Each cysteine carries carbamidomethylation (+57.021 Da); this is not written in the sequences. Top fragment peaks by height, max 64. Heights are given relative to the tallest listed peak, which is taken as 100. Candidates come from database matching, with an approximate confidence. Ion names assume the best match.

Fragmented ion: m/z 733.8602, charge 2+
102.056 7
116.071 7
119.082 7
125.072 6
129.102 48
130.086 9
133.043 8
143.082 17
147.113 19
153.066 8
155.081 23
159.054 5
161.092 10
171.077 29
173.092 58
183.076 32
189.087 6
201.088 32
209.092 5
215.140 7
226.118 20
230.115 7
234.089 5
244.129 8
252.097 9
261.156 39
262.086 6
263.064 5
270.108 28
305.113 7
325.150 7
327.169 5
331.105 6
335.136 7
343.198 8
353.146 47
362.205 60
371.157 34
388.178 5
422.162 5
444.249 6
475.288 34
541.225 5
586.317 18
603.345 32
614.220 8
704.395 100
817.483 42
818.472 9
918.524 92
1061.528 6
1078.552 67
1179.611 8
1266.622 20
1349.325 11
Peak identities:
| m/z | ion |
|---|---|
| 704.395 | y6 |
| 918.524 | y8 |
| 1078.552 | y9 |
| 362.205 | y3 |
| 173.092 | a2 |
| 129.102 | y1-H2O |
| 817.483 | y7 |
| 261.156 | y2 |
| 475.288 | y4 |
| 371.157 | b4-H2O |
| 201.088 | b2 |
| 183.076 | b2-H2O |
| 603.345 | y5 |
| 171.077 | internal-ST-H2O |
| 270.108 | b3-H2O |
| 1266.622 | y11 |
| 147.113 | y1 |
| 586.317 | y5-NH3 |
| 161.092 | internal-ST-CO |
| 130.086 | y1-NH3 |
| 343.198 | internal-LTQ |
| 1179.611 | y10 |
| 133.043 | imm. C(cam) |
| 244.129 | y2-NH3 |
| 230.115 | internal-TQ |
| 215.140 | internal-TL |
| 102.056 | a1 |
| 189.087 | internal-ST |
| 262.086 | internal-TC |
| 444.249 | internal-TLTQ |
| 1061.528 | y9-NH3 |
| 234.089 | internal-TC-CO |
ID: EASTCTLTQLTNK (confidence 99%)
Chemical formula: C59H103N17O24S | Calculated monoisotopic mass: 1465.7083 Da | Precursor mass error: -1.6 ppm | Cleavages seen: 11 of 12 | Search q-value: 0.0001 | Protein's organism: Verticillium dahliae | Residues whose order the peaks leave open: E1-A2

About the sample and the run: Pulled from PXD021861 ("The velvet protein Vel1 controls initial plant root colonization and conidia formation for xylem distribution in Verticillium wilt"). Organism(s): Verticillium dahliae JR2. Experimental condition: strain: JR2; material: mycelium; medium: potato dextrose medium; time: 72 h growth; extract: GFP-Trap affinity pull-down. Proteins were proteolysed with trypsin. Source instrument: Q Exactive HF. Where isotope peaks gave a fragment's charge, it was converted to its singly charged m/z.